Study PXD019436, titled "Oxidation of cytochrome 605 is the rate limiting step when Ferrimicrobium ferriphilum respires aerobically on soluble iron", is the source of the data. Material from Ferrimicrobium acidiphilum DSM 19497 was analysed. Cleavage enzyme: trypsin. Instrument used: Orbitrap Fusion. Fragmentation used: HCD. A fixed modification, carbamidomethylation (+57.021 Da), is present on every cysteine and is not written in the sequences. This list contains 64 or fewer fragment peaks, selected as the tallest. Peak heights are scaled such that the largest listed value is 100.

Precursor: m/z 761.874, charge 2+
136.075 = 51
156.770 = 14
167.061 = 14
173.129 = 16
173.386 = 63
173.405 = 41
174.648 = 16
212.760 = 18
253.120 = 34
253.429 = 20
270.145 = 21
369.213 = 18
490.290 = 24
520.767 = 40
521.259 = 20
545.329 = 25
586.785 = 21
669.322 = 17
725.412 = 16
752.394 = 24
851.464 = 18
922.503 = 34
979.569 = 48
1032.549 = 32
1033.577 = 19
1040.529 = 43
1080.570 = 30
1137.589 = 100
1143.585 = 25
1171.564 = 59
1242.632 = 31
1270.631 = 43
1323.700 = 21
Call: QMRPLVEEGMVYA
Estimated probability: 80%
Also possible: none close
Peak assignments:
imm Y	136.075
y2	253.120
b9 2+	520.767
b6	725.412
b9	1040.529
b10	1171.564
a11	1242.632
b11	1270.631